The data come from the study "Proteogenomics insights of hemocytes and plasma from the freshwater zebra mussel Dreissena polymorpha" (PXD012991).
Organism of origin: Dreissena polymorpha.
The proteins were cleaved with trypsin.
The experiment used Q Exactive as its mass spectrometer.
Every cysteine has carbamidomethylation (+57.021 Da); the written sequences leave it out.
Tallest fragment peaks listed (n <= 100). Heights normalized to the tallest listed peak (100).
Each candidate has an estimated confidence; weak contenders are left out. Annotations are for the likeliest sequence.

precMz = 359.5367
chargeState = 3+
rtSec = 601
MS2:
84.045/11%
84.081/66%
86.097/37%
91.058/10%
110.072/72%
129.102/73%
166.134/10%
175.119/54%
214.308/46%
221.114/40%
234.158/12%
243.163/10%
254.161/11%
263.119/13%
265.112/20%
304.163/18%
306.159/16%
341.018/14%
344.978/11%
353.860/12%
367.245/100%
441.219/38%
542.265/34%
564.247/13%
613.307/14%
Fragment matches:
175.12	y1
304.16	y2
441.22	y3
221.11	y3^2
542.27	y4
613.31	y5
254.16	b2
367.25	b3
353.86	prec-17^3
84.05	imm(E-18)
86.10	imm(L/I)
110.07	imm(H)
Plausible peptides:
1. RPLPATHER - 99%
PTMs: none
Chemical formula: C46H77N17O13
Calculated monoisotopic mass: 1075.5887 Da
Explained intensity: 58%
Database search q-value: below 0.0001
Source protein: MIF4G domain-containing protein (DPMN_091574, A0A9D4R036)
Species: Dreissena polymorpha
Measured neutral mass: 1075.588 Da
Order not fixed by the main ion series: R1-P2